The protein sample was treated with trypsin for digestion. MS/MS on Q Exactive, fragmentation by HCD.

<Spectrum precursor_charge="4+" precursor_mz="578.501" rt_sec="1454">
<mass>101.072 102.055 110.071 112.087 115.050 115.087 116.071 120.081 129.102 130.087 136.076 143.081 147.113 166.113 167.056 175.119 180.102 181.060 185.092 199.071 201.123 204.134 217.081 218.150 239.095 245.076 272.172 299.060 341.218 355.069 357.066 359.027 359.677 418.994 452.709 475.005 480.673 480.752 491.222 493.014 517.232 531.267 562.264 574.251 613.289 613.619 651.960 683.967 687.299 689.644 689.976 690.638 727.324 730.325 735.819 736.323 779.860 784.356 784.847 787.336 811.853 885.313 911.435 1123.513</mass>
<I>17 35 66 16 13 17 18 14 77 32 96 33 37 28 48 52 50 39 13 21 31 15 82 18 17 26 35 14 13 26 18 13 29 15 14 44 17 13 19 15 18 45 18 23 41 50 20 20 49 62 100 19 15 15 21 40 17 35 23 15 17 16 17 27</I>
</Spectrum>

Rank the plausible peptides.
DENDNRPPPENEADEEERR - high, 99%

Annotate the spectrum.
175.119 y1
166.113 y2 2+
359.677 y5 2+
452.709 y7 2+
517.232 y8 2+
574.251 y9 2+
687.299 y11 2+
735.819 y12 2+
784.356 y13 2+
613.289 y15 3+
689.644 y17 3+
245.076 b2
217.081 a2
102.055 imm(E)
112.087 imm(R-NH3)
613.619 y15 3+ iso1
689.976 y17 3+ iso1

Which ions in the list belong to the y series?
y1, y2, y5, y7, y8, y9, y11, y12, y13, y15 and y17.

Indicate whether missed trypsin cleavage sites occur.
n = 1; after R18.

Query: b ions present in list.
b2.